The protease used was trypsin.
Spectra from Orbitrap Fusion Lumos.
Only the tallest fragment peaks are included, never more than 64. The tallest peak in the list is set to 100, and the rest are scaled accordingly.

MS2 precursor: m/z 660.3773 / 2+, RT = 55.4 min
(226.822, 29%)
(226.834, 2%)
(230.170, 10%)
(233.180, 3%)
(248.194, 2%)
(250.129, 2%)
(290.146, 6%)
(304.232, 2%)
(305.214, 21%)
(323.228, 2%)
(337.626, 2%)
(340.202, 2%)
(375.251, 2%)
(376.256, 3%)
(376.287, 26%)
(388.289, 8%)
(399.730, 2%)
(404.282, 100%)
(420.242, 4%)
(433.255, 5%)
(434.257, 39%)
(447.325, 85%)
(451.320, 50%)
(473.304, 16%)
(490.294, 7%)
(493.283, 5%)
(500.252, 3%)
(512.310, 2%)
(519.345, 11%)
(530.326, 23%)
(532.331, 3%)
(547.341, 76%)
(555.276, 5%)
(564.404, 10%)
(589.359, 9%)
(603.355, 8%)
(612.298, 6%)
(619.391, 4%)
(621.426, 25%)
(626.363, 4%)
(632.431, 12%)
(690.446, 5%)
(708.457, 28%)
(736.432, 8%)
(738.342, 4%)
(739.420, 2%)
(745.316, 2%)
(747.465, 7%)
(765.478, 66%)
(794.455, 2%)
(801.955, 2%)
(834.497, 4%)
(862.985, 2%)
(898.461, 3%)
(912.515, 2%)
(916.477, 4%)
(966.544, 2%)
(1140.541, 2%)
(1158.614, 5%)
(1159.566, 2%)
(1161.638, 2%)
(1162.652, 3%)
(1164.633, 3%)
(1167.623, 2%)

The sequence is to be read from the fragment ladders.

The 2+ precursor at m/z 660.3773 corresponds to a neutral mass of 1318.740 Da.

Here is the y series, read from the C-terminus and starting from water plus a proton (19.018):
y1 451.320: +432.302 = K(+304.21)
y2 564.404: +113.084 = L/I
y3 621.426: +57.022 = G
y4 708.457: +87.031 = S
y5 765.478: +57.021 = G
y6 916.477: +150.999 = C(+47.98)
The gap from the last y ion to the whole peptide (MH+) is 403.27, which corresponds to V with the terminal +304.21

The b ions, taken from the N-terminus, build up from a proton (1.007):
b1 404.282: +403.275 = V with the terminal +304.21
b2 555.276: +150.994 = C(+47.98)
b3 612.298: +57.022 = G

Match: (+304.21)-VC(+47.98)GSGLK(+304.21), calculated mass 1318.741 Da. The steps do not tell L from I, so the letters chosen there are not shown by the ladders.

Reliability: 90%
Peak assignments: 305.21 intact tag, 376.29 a1, 404.28 b1, 451.32 y1, 555.28 b2, 564.40 y2, 612.30 b3, 621.43 y3, 690.45 y4-H2O, 708.46 y4, 738.34 b5-H2O, 747.47 y5-H2O, 765.48 y5, 898.46 y6-H2O, 916.48 y6